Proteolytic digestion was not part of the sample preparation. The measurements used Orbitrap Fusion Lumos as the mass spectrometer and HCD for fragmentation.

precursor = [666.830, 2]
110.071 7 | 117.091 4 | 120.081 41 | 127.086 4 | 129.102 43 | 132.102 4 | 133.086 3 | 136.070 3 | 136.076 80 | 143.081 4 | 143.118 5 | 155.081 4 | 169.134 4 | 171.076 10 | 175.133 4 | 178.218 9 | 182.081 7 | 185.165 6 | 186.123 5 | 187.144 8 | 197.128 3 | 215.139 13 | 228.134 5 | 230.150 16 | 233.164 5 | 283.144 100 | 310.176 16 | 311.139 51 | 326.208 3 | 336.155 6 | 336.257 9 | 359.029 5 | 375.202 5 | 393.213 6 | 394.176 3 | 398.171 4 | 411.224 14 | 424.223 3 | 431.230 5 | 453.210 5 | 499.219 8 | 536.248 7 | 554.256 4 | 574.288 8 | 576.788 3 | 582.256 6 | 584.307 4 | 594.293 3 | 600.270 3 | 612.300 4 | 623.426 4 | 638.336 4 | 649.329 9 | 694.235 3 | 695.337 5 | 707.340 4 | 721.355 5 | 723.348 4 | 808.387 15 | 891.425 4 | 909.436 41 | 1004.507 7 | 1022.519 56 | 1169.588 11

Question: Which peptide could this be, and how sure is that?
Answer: YFLTSFYTKY
ID confidence: 0.99

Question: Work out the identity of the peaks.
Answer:
182.081 → y1
310.176 → y2
411.224 → y3
574.288 → y4
721.355 → y5
808.387 → y6
909.436 → y7
1022.519 → y8
1169.588 → y9
311.139 → b2
424.223 → b3
612.300 → b5
393.213 → y3-H2O
891.425 → y7-H2O
1004.507 → y8-H2O
576.788 → y9-NH3^2+
594.293 → b5-H2O
283.144 → a2
584.307 → a5
187.144 → internal LT-CO
197.128 → internal LT-H2O
215.139 → internal LT
230.150 → internal TK
336.155 → internal TSF
398.171 → internal SFY
499.219 → internal TSFY
120.081 → immonium F
136.076 → immonium Y

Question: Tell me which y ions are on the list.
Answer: y1, y2, y3, y4, y5, y6, y7, y8 and y9.

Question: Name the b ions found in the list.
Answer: b2, b3 and b5.

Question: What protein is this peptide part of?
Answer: ORM1-like protein 3 (ORMDL3, Q8N138), residues 110 to 119.